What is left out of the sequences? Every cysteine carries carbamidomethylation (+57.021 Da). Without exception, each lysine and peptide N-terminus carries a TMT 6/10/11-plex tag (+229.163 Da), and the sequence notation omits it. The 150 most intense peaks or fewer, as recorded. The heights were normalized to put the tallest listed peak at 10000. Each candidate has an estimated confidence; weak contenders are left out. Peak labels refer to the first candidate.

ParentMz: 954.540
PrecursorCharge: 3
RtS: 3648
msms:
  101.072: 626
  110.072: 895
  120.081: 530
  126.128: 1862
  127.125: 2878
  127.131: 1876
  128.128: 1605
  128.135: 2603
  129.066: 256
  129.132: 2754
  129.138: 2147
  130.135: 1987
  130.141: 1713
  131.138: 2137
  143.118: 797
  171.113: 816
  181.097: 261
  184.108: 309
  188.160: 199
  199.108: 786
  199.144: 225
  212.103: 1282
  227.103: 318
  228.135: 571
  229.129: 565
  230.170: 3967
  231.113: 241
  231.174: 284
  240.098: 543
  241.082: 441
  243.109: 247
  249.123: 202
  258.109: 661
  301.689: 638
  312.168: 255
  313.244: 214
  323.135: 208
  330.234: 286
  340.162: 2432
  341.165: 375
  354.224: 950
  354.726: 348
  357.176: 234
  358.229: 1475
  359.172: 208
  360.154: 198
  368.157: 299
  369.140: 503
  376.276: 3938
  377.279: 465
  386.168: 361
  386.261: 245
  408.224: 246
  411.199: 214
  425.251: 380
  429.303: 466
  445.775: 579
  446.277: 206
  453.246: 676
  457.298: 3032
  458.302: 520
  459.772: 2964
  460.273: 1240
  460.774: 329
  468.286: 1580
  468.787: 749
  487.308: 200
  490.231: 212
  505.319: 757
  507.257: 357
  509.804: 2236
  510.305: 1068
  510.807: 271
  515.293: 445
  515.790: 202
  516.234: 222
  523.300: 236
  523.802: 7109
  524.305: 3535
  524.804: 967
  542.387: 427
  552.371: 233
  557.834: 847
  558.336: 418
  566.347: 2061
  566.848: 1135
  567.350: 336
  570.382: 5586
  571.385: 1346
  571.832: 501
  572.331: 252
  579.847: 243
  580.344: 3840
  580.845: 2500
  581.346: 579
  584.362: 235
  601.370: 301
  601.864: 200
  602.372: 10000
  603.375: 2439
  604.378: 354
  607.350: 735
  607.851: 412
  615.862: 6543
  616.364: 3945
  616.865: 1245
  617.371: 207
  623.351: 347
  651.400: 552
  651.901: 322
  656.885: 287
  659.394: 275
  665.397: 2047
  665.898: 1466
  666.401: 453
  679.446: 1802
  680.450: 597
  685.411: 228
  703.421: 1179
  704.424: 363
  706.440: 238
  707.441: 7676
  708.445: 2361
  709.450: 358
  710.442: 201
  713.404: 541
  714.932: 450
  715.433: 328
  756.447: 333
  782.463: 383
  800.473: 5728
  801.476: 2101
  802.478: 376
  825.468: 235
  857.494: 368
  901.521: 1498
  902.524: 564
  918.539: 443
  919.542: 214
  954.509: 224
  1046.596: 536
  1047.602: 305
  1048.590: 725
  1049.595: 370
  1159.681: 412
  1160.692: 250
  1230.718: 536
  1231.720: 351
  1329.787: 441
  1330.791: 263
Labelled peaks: Q immonium at 101.07, H immonium at 110.07, F immonium at 120.08, reporter at 126.13, reporter at 127.13, reporter at 127.13, reporter at 128.13, reporter at 128.14, reporter at 129.13, reporter at 129.14, reporter at 130.14, reporter at 130.14, reporter at 131.14, internal-AV-CO at 143.12, internal-AV at 171.11, internal-TP-H2O at 181.10, internal-PN-CO at 184.11, internal-TP at 199.11, internal-VV at 199.14, internal-PN at 212.10, internal-PE at 227.10, internal-VQ at 228.14, intact tag at 230.17, internal-FT-H2O at 231.11, intact tag M+1 at 231.17, internal-QE-H2O at 240.10, internal-NQ at 243.11, internal-FT at 249.12, internal-QE at 258.11, y3++ at 301.69, a1 at 330.23, internal-PNQ at 340.16, internal-PNQ M+1 at 341.17, b4++ at 354.22, b4++ M+1 at 354.73, internal-VQE at 357.18, b1 at 358.23, internal-QEQ-H2O at 368.16, y1 at 376.28, y1 M+1 at 377.28, internal-QEQ at 386.17, a2 at 429.30, internal-PNQI at 453.25, b2 at 457.30, b2 M+1 at 458.30, b6++ at 459.77, b6++ M+1 at 460.27, b6++ M+2 at 460.77, y2-H2O at 487.31, y2 at 505.32, b7-NH3++ at 515.29, b7-NH3++ M+1 at 515.79, b7++ at 523.80, b7++ M+1 at 524.31, b7++ M+2 at 524.80, a3 at 542.39, b3-H2O at 552.37, b3 at 570.38, b3 M+1 at 571.39, b8-NH3++ at 571.83, b8-NH3++ M+1 at 572.33, b8++ at 580.34, b8++ M+1 at 580.85, b8++ M+2 at 581.35, y3-H2O at 584.36, y3 at 602.37, y3 M+1 at 603.38, y3 M+2 at 604.38, b9-NH3++ at 607.35, b9-NH3++ M+1 at 607.85, b9++ at 615.86, b9++ M+1 at 616.36, b9++ M+2 at 616.87, b9++ M+3 at 617.37, internal-PNQIAV at 623.35, b10-NH3++ at 656.89, b10++ at 665.40, b10++ M+1 at 665.90, b10++ M+2 at 666.40, a4 at 679.45, a4 M+1 at 680.45, y4-H2O at 685.41, y4 at 703.42, y4 M+1 at 704.42, b4 at 707.44, b4 M+1 at 708.45, b4 M+2 at 709.45, b11++ at 714.93, b11++ M+1 at 715.43, y5-H2O at 782.46, y5 at 800.47, y5 M+1 at 801.48, y5 M+2 at 802.48, y6 at 901.52, y6 M+1 at 902.52, b6 at 918.54, b6 M+1 at 919.54, b7 at 1046.60, b7 M+1 at 1047.60, y7 at 1048.59, y7 M+1 at 1049.60, b8 at 1159.68, b8 M+1 at 1160.69, b9 at 1230.72, b9 M+1 at 1231.72, b10 at 1329.79, b10 M+1 at 1330.79
Plausible peptides:
- QVIHPNQIAVVQEQFTPTPEK (99%)
Chemical formula: C124[13C]8H211N31[15N]2O37
Monoisotopic mass: 2860.5853 Da
Bond coverage: 17 of 20
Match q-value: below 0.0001
From protein: Citramalyl-CoA lyase, mitochondrial (Clybl, Q8R4N0)
Position in protein: 268-288
Order taken from the database: P5-N6, Q12-Q14

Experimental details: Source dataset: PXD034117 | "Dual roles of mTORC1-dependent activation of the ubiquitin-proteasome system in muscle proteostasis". Sampled organism(s): Mus musculus. Conditions of this sample: material: skeletal muscle. The digesting enzyme was trypsin. What were the spectra measured on? Q Exactive HF.